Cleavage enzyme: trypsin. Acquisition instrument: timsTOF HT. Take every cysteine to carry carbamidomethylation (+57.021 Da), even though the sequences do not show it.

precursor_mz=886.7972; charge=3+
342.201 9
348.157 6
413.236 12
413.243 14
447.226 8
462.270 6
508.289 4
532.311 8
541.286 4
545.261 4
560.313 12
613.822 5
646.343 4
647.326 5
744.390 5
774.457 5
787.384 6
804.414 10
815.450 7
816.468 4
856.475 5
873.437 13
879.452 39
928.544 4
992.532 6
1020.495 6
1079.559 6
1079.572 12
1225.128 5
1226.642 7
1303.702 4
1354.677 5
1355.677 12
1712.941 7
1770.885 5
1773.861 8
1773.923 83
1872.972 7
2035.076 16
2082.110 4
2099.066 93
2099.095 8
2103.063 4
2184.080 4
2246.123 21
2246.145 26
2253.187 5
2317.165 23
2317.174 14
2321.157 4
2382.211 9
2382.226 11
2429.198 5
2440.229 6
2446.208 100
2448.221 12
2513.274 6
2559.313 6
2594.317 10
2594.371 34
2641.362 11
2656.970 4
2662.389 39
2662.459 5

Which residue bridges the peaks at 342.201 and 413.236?
A difference of 71.035 is observed; it matches alanine (A), residue mass 71.037.

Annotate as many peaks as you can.
- y4, 462.270
- y8, 879.452
- y9, 992.532
- y10, 1079.572
- y11, 1226.642
- y11^2, 613.822
- y12, 1355.677
- y16, 1872.972
- y18, 2099.066
- y19, 2246.123
- y20, 2317.165
- y21, 2446.208
- y22, 2559.313
- b3, 342.201
- b4, 413.236
- b5, 560.313
- b11, 1303.702
- y8-CH4SO, 815.450
- y18-CH4SO, 2035.076
- y20-CH4SO, 2253.187
- y21-CH4SO, 2382.211
- y21-NH3, 2429.198
- a5, 532.311
- int. EAF, 348.157
- int. PEKELF, 744.390

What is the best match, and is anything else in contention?
VIEAFPEKELFEFSIGGM[Oxidation]RPFAK (0.99)

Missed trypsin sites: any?
Uncut after K8; total 1.

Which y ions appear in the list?
y4, y8, y9, y10, y11, y12, y16, y18, y19, y20, y21 and y22.